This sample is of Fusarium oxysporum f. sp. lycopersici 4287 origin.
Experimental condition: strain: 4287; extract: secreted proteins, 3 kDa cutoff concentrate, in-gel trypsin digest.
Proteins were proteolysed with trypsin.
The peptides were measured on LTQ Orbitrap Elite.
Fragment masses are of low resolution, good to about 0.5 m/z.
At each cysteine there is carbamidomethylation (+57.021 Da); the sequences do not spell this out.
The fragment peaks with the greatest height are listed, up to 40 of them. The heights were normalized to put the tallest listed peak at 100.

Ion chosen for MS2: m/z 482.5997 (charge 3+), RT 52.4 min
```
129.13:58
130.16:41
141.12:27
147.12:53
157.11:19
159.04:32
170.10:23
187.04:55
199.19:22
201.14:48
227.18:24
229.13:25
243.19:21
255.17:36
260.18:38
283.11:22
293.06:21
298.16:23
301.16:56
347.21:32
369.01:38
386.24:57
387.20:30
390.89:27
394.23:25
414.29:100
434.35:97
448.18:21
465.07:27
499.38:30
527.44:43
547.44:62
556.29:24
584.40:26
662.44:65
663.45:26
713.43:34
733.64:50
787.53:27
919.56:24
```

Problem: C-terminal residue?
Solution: The residue is lysine (K).

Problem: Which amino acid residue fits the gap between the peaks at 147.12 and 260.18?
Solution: The peaks are 113.06 apart, matching leucine or isoleucine (L/I) with residue mass 113.08.

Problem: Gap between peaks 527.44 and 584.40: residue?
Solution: The residue mass of glycine (G) is 57.02, which matches the gap of 56.96.

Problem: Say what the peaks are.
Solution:
  147.12 y1 +K
  260.18 y2 +L
  347.21 y3 +S
  434.35 y4 +S
  547.44 y5 +I
  662.44 y6 +D
  919.56 y9 +GEA
  301.16 b3 +KGD
  414.29 b4 +I
  527.44 b5 +I
  584.40 b6 +G
  293.06 b6++
  713.43 b7 +E
  129.13 y1-H2O
  243.19 y2-NH3
  283.11 b3-H2O
  663.45 y6 isotope

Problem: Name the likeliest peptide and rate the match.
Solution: KGDIIGEADISSLK [confident]

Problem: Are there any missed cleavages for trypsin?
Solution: missed=1; after K1.

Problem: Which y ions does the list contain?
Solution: y1, y2, y3, y4, y5, y6 and y9.

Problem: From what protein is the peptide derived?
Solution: Catalase-peroxidase (FOXG_17180, A0A0J9WCD4), residues 292 to 305; the same sequence is also encoded elsewhere (other genes: 1).

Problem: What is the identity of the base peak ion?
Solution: Assignment for m/z 414.29: b4, i.e. the first 4 residues (KGDI), charge 1+.